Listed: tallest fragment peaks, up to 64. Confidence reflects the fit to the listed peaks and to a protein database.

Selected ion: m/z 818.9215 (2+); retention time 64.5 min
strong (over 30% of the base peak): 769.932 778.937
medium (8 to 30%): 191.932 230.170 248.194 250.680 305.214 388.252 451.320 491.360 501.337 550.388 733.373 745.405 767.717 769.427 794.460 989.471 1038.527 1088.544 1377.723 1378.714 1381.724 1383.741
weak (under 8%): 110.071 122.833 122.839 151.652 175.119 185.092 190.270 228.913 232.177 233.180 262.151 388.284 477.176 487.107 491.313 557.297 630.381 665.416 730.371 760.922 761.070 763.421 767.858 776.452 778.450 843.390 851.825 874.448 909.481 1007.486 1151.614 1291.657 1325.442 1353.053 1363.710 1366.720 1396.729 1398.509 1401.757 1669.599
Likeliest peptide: (+304.21)-T(+79.97)IEDEDVK(+304.21)
Match confidence: 0.99
Formula: C55[13C]14H116N11[15N]4O27P
Theoretical neutral mass: 1635.8254 Da
Precursor mass error: +1.9 ppm
Matched intensity: 41%
Bond coverage: 7 of 7
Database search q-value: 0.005
Taxon: Mus musculus
Neutral mass: 1635.828 Da
Interpreted peaks:
- 305.214: whole tag
- 451.320: y1
- 501.337: b2-H3PO4
- 550.388: y2
- 630.381: b3-H3PO4
- 665.416: y3
- 745.405: b4-H3PO4
- 769.932: precursor-H3PO4^2+
- 776.452: y4-H2O
- 794.460: y4
- 843.390: b4
- 874.448: b5-H3PO4
- 909.481: y5
- 989.471: b6-H3PO4
- 1038.527: y6
- 1088.544: b7-H3PO4
- 1151.614: y7

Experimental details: Species: Mus musculus. Enzymatic digestion was performed using trypsin. The measurements used Orbitrap Fusion as the mass spectrometer and HCD for fragmentation.